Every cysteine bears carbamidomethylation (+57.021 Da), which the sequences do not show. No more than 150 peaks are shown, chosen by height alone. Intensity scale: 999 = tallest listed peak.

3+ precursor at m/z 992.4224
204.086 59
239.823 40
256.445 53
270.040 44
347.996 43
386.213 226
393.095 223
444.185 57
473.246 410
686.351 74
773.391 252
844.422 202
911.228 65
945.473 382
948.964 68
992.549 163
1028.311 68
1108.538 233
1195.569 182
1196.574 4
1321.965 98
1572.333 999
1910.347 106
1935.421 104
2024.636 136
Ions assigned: 386.213 y3 +PNR | 473.246 y4 +S | 686.351 y6 +NV | 773.391 y7 +S | 844.422 y8 +A | 945.473 y9 +T | 1108.538 y10 +Y | 1195.569 y11 +S | 444.185 b4 | 1196.574 y11 13C
Best candidate: SNQNYNQTQSSSYDYSYTASNVSPNR - 90%
Mods: none
Calculated mass: 2974.2601 Da
Explained intensity: 47%
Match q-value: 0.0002
Source protein: PDZ domain-containing protein (A0A5K4F5C9)
Location: 600-625
Taxon: Schistosoma mansoni
Neutral mass: 2974.245 Da
Order not fixed by the main ion series: S1-N4, Y5-Y15, N21-V22, P24-R26

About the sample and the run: The analysed material came from Schistosoma mansoni. Experimental condition: material: esophageal fragment of adult worm; time: adult, 45 days after mouse infection. The digest was prepared with trypsin. Instrument of acquisition: Q Exactive HF.